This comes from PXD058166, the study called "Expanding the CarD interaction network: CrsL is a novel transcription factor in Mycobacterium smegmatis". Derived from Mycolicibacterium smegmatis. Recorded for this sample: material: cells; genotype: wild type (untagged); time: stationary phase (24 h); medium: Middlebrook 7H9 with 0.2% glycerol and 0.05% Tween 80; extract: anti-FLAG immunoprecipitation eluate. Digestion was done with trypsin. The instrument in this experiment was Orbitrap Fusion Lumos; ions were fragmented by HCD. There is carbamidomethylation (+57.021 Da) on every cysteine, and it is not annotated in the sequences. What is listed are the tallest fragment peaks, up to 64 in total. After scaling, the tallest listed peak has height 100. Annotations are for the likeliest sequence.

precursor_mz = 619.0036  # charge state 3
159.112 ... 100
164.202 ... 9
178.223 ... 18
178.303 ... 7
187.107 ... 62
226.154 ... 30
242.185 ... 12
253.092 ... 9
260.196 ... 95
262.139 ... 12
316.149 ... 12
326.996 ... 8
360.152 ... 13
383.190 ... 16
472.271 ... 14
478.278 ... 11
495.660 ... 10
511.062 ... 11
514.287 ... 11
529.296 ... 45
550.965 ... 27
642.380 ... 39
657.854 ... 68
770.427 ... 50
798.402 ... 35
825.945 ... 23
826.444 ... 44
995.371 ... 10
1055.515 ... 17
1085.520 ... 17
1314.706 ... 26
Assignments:
260.196,y2 +LK
472.271,y4 +PD
529.296,y5 +G
642.380,y6 +L
478.278,y9++ +ANK
1314.706,y12 +PFD
657.854,y12++
770.427,y14++ +PK
187.107,b2 +SV
316.149,b3 +E
1085.520,b10
798.402,b15++
242.185,y2-H2O
825.945,y15-H2O++
159.112,a2
226.154,PK internal
360.152,PFD internal
383.190,LGPD internal
826.444,y15-H2O++ isotope
Leading candidate: SVEPKPFDANKLGPDLK
Reliability: very high, 99%
PTMs: none | Calculated monoisotopic mass: 1853.9887 Da | Precursor error: +0.1 ppm | Bonds covered: 9 of 16 | Taxon: Mycolicibacterium smegmatis | Precursor neutral mass: 1853.989 Da | Residues the ladder does not order: S1-V2, P4-K5, P6-D8, A9-N10, P14-D15, L16-K17